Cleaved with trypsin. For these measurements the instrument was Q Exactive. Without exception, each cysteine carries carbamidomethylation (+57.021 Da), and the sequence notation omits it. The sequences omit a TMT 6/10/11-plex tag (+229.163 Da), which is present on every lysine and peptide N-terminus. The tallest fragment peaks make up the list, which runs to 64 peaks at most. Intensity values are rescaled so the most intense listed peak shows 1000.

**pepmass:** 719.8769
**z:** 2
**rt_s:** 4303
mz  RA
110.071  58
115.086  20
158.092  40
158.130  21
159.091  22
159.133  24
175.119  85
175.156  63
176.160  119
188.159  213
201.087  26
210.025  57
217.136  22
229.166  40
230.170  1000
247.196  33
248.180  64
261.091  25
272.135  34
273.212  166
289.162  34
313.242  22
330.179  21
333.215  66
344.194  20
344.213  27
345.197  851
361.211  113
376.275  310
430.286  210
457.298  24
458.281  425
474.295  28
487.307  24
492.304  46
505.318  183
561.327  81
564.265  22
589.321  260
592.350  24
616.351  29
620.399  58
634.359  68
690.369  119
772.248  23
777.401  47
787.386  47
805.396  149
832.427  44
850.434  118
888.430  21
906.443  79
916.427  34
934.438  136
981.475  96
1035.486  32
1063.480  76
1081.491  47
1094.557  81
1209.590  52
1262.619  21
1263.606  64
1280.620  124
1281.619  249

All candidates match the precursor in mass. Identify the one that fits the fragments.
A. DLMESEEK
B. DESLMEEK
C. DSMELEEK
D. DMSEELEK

A (DLMESEEK). Count of matched b and y ions: 12 for A, 8 for B, 8 for C and 6 for D.

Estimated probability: 99%
Fragment ions: 376.275 y1+, 505.318 y2+, 634.359 y3+, 850.434 y5+, 981.475 y6+, 1094.557 y7+, 345.197 b1+, 458.281 b2+, 589.321 b3+, 805.396 b5+, 934.438 b6+, 1063.480 b7+, 487.307 y2-H2O+, 616.351 y3-H2O+, 832.427 y5-H2O+, 787.386 b5-H2O+, 916.427 b6-H2O+, 430.286 a2+, 561.327 a3+, 777.401 a5+, 906.443 a6+, 1035.486 a7+, 261.091 internal-ME, 230.170 intact tag